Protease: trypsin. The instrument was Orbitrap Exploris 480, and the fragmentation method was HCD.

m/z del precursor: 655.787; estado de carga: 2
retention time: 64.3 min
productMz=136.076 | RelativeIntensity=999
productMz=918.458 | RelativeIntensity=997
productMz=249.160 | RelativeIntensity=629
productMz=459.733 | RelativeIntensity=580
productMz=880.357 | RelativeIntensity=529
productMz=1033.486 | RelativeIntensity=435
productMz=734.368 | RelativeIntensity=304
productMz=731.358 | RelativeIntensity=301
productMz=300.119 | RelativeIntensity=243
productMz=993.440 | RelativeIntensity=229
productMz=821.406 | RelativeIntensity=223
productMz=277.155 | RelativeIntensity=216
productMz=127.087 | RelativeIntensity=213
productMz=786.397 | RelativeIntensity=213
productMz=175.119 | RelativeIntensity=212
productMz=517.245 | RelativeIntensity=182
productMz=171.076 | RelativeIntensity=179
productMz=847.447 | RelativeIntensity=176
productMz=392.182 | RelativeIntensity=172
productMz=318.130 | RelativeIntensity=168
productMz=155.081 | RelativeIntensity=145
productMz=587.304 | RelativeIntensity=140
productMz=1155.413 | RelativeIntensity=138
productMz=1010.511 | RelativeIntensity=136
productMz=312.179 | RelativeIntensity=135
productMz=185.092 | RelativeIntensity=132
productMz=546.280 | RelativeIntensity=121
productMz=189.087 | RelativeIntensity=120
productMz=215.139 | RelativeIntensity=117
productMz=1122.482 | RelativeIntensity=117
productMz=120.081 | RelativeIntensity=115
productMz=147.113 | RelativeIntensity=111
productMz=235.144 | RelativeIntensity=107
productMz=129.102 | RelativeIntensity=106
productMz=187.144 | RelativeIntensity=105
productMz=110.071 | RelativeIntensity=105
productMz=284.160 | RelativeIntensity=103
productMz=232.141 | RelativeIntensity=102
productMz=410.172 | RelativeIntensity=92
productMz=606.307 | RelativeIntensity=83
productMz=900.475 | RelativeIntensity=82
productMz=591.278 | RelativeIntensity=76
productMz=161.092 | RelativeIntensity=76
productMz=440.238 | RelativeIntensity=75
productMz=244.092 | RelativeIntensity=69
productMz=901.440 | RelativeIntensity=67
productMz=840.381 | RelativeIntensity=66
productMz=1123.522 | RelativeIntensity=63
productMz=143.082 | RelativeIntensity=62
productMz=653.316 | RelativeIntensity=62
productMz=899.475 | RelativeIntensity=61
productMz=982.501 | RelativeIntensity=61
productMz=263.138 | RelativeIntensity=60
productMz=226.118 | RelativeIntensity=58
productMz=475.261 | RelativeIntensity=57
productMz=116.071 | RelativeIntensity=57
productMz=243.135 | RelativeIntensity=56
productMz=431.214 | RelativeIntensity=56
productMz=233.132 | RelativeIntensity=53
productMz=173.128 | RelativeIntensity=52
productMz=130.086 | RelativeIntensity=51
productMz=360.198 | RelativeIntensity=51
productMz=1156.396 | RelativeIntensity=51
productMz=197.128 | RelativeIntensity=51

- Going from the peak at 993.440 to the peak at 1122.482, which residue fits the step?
  Taking the difference yields 129.042, in agreement with glutamate (E), residue mass 129.043.

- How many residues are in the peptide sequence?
  A total of 11 residues.

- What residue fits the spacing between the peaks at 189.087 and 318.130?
  The step is 129.043; glutamate (E) has residue mass 129.043 and matches it.

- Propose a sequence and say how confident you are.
  STELC[Methylthio]GQWQGR
Confidence: 99%

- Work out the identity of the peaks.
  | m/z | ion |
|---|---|
| 161.092 | a2 |
| 171.076 | b2-H2O |
| 175.119 | y1 |
| 189.087 | b2 |
| 232.141 | y2 |
| 300.119 | b3-H2O |
| 318.130 | b3 |
| 360.198 | y3 |
| 431.214 | b4 |
| 546.280 | y4 |
| 731.358 | y6 |
| 880.357 | y7 |
| 993.440 | y8 |
| 1122.482 | y9 |

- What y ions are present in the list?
  y1, y2, y3, y4, y6, y7, y8 and y9.